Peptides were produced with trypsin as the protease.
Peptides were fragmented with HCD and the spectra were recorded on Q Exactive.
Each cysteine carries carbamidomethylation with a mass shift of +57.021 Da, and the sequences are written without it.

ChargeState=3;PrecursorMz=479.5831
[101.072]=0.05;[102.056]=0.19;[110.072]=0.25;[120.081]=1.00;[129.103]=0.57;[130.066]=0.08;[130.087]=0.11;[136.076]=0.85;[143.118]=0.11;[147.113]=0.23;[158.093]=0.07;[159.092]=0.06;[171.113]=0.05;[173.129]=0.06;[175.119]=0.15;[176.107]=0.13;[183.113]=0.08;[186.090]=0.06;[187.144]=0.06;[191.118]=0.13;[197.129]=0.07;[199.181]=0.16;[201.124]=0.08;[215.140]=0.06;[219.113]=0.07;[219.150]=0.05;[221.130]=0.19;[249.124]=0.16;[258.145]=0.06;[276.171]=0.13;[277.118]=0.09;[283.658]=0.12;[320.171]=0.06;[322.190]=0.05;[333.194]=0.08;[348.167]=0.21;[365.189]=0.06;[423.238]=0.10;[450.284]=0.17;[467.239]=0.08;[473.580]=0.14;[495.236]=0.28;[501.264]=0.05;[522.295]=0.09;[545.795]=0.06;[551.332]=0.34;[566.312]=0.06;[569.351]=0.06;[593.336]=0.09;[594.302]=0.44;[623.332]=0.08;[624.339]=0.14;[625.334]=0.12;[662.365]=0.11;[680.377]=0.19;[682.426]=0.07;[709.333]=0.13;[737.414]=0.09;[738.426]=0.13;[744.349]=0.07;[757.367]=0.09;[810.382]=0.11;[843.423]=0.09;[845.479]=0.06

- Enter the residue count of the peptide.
  The peptide is 11 residues long.

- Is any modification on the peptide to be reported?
  Yes, cyclisation to pyroglutamate on the N-terminus.

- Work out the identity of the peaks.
  y1 +K (147.113) | y3 +FR (450.284) | y4 +T (551.332) | y4++ (276.171) | y5 +E (680.377) | b3 +[-17.0265]-QVH (348.167) | b4 +F (495.236) | b5 +V (594.302) | b6 +Y (757.367) | y1-H2O (129.103) | y1-NH3 (130.087) | y5-H2O (662.365) | a2 (183.113) | a3 (320.171) | a4 (467.239) | a5 (566.312) | precursor-H2O+++ (473.580) | TF-CO internal (221.130) | TF internal (249.124) | immonium Q (101.072) | immonium E (102.056) | immonium H (110.072) | immonium F (120.081) | immonium Y (136.076)

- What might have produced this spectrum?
  [-17.0265]-QVHFVYETFRK
Probability: 99%

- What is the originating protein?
  ATP-dependent RNA helicase HCA4 (HCA4, P20448), residues 303 to 313.

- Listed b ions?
  b3, b4, b5 and b6.

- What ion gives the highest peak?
  That peak, m/z 120.081, is immonium F: the immonium ion of phenylalanine.